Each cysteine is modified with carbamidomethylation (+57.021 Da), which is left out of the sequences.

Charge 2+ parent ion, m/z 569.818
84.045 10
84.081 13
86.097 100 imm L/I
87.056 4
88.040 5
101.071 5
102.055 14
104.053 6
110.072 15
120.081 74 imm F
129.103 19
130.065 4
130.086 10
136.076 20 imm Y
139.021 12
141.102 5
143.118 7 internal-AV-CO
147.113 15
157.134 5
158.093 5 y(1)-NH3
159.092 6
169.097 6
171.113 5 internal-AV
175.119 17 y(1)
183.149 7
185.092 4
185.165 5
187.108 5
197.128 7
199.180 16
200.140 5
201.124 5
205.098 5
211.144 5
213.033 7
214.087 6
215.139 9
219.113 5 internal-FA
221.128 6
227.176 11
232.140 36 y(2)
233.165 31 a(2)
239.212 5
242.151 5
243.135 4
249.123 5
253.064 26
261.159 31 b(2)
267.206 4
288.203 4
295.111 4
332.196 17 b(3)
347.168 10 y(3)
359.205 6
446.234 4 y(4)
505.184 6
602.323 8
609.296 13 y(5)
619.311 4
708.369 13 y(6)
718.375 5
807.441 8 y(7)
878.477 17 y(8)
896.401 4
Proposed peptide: LFAVVYVN[+0.9840]GR, confident, 99%
Molecular formula: C54H83N13O14
Theoretical neutral mass: 1137.6182 Da
Intensity explained: 54%
Bond coverage: 8 of 9
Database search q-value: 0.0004
Protein match: Large ribosomal subunit protein bL21m (mrpl-21, Q6A575)
Location: 61-70
Taxon: Caenorhabditis elegans
Measured neutral mass: 1137.621 Da
Stretches of unproven order: L1-F2

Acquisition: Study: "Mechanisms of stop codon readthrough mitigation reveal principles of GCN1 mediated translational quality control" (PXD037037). The study's record names Caenorhabditis elegans and Homo sapiens. Peptides were produced with trypsin as the protease. Instrument: Q Exactive HF (fragmentation by HCD).